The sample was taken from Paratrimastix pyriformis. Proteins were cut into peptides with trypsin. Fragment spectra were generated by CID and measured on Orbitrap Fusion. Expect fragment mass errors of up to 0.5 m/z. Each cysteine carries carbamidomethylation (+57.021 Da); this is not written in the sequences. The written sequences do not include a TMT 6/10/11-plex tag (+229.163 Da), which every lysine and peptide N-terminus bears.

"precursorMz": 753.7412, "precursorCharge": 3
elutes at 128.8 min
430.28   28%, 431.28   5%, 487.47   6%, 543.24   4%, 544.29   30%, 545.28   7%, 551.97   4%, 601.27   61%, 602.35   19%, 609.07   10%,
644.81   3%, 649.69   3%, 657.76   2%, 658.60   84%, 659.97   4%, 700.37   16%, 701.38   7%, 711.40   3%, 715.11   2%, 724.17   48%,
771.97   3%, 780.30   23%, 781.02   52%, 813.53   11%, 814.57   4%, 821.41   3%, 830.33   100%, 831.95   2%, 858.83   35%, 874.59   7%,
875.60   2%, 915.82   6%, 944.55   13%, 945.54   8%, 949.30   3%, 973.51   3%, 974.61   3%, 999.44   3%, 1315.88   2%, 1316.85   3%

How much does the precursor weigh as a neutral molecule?
2258.202 Da, where the mass equals 3 times (m/z − 1.00728).

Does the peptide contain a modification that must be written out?
Negative.

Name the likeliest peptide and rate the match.
IAEPAYVENVMLVGNPSAR
Reliability: 0.99
Also possible: none close

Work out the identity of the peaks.
430.28 is y4, 544.29 is y5, 601.27 is y6, 700.37 is y7, 813.53 is y8, 944.55 is y9, 543.24 is b3, 711.40 is b5, 874.59 is b6, 973.51 is b7, 609.07 is b9²⁺, 1315.88 is b10, 658.60 is b10²⁺, 724.17 is b11²⁺, 780.30 is b12²⁺, 830.33 is b13²⁺, 858.83 is b14²⁺ or y16²⁺, 431.28 is y4 13C, 545.28 is y5 13C, 602.35 is y6 13C, 701.38 is y7 13C, 814.57 is y8 13C, 875.60 is b6 13C

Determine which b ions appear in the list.
b3, b5, b6, b7, b9, b10, b11, b12 and b13.